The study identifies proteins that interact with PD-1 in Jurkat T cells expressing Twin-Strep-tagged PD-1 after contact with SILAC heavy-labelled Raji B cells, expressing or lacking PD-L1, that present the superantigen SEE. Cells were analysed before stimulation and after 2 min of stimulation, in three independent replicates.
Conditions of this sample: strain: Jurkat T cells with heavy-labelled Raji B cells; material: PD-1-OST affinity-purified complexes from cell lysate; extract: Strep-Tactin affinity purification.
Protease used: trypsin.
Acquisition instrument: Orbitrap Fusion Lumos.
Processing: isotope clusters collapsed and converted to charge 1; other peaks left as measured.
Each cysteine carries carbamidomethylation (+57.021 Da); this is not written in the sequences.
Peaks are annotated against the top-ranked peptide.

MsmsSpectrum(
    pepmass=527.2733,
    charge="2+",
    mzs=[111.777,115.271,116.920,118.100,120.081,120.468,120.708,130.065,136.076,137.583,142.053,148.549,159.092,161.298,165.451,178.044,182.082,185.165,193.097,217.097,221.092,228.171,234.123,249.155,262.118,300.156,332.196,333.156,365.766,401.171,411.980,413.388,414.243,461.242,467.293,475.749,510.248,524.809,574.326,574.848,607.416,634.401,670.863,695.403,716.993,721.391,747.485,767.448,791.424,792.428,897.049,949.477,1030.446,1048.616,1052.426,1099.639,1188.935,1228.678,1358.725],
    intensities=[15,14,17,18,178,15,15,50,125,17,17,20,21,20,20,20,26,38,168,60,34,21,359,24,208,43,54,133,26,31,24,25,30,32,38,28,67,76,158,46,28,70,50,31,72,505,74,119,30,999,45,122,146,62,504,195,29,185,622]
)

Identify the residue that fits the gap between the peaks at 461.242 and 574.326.
Spacing 113.084 -> leucine or isoleucine (L/I), residue mass 113.084.

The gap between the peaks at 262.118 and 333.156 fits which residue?
The spacing of 71.038 matches alanine (A), whose residue mass is 71.037.

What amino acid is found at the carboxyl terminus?
R, that is, arginine.

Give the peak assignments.
332.196 (y(2)), 461.242 (y(3)), 574.326 (y(4)), 721.391 (y(5)), 792.428 (y(6)), 262.118 (b(2)), 333.156 (b(3)), 234.123 (a(2)), 120.081 (F immonium)

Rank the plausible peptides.
NFAFLEFR(+10) (99%)

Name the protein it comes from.
Splicing factor U2AF 65 kDa subunit (U2AF2, P26368), residues 196 to 203.

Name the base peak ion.
The ion y(6) accounts for m/z 792.428: the last 6 residues (AFLEFR), charge 1+.